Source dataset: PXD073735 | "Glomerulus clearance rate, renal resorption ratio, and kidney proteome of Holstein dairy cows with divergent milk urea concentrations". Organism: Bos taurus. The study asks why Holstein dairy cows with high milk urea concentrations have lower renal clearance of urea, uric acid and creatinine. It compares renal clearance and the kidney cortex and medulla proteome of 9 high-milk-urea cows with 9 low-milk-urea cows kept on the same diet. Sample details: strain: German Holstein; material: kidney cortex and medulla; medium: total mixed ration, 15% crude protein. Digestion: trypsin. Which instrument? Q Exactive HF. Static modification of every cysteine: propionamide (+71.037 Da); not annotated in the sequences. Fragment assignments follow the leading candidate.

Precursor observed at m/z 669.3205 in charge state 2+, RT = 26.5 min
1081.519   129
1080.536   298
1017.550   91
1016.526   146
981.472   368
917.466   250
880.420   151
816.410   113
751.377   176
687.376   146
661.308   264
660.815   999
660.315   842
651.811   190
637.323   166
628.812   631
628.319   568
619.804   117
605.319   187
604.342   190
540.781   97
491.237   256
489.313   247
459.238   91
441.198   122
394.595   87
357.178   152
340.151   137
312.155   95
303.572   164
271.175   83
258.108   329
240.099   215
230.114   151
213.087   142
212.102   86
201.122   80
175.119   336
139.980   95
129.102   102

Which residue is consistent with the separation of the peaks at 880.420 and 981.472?
Taking the difference yields 101.052, in agreement with threonine (T), residue mass 101.048.

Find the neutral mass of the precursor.
Multiplying (m/z − 1.00728) by 2 gives a neutral mass of 1336.626 Da.

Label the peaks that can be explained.
175.119  y1
489.313  y4
604.342  y5
751.377  y6
880.420  y7
981.472  y8
491.237  y8(2+)
1080.536  y9
258.108  b2
357.178  b3
687.376  y6-64
917.466  y8-64
459.238  y8-64(2+)
240.099  b2-18
340.151  b3-17
441.198  b4-17
230.114  a2
637.323  parent-64(2+)
660.315  parent-18(2+)
660.815  parent-17(2+)
201.122  internal-VT

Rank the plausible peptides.
QEVTEM[Oxidation]DSVKR
Assignment confidence: almost certain, 99%

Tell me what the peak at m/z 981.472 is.
m/z 981.472 represents y8, namely the last 8 residues (TEMDSVKR), charge 1+.

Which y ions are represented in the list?
y1, y4, y5, y6, y7, y8 and y9.

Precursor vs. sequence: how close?
Using the theoretical m/z of 669.3219, one obtains an error of -2.1 ppm.